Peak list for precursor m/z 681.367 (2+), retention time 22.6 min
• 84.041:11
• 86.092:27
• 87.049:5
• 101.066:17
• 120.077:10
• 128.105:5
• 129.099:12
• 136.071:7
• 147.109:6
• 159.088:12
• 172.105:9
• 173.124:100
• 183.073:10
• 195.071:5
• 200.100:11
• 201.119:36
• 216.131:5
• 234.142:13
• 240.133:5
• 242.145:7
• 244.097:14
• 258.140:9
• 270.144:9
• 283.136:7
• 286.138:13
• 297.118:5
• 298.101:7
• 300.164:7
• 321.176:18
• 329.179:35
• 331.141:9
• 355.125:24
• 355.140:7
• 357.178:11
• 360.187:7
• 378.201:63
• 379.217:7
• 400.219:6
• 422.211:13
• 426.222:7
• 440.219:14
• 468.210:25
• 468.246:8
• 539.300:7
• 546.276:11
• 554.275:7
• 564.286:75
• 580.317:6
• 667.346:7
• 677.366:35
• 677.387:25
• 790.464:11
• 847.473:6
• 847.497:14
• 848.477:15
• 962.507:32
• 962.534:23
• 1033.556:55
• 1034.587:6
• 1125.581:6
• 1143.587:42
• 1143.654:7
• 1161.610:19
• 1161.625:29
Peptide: SIQADGLLWGSSK
Match confidence: 99%
Formula: C60H96N16O20
Calculated monoisotopic mass: 1360.6987 Da
Residues whose order the peaks leave open: S1-I2, S12-K13
Annotated peaks: [(234.142, "y2"), (321.176, "y3"), (378.201, "y4"), (564.286, "y5"), (677.366, "y6"), (790.464, "y7"), (847.473, "y8"), (962.507, "y9"), (1033.556, "y10"), (1161.610, "y11"), (329.179, "b3"), (400.219, "b4"), (216.131, "y2-18"), (360.187, "y4-18"), (546.276, "y5-18"), (1143.587, "y11-18"), (667.346, "b7-18"), (244.097, "internal-ADG"), (331.141, "internal-WGS"), (357.178, "internal-ADGL")]

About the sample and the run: Sample from Schistosoma haematobium. Sample conditions: run type: fraction series; strain: Egyptian strain; extract: OFFGEL fraction, trypsin digest; fraction: 10. The protein sample was treated with trypsin for digestion. Which instrument? TripleTOF 5600.